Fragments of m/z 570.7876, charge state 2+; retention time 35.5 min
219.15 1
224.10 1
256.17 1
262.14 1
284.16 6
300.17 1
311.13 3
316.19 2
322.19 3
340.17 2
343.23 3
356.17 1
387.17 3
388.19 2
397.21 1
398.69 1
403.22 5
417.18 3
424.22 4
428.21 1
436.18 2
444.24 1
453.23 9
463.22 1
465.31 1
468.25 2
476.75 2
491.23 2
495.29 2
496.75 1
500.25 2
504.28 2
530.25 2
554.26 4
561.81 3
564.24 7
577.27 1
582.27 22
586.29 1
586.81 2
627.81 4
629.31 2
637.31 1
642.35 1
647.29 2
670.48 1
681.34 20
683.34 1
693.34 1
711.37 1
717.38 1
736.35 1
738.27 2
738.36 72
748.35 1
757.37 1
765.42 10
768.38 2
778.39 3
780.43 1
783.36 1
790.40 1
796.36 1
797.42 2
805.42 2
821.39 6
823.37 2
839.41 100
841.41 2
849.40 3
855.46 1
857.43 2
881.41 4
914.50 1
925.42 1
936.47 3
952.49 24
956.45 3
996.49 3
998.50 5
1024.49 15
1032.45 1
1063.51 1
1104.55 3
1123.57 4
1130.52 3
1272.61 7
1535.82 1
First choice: STITGVEMFR - 99%
Mods: none | Formula: C49H81N13O16S | Mass error: -3.4 ppm | Share of listed intensity explained: 60% | Bond coverage: 7 of 9 | Source protein: Elongation factor Tu (tuf, A5FIJ9) | Protein positions: 255-264 | Protein's organism: Flavobacterium johnsoniae
What each peak is:
839.41: y7
738.36: y6
952.49: y8
582.27: y4
681.34: y5
453.23: y3
284.16: b3-H2O
821.39: y7-H2O
403.22: b4
322.19: y2
476.75: y8^2
316.19: int(TIT)

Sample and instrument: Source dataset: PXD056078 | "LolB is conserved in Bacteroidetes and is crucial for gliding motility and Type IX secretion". Sample from Flavobacterium johnsoniae. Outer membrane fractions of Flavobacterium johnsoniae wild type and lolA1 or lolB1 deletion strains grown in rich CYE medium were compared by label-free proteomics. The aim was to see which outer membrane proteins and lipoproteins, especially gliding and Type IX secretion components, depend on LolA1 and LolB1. The peptides result from digestion with trypsin. Acquired on timsTOF Pro.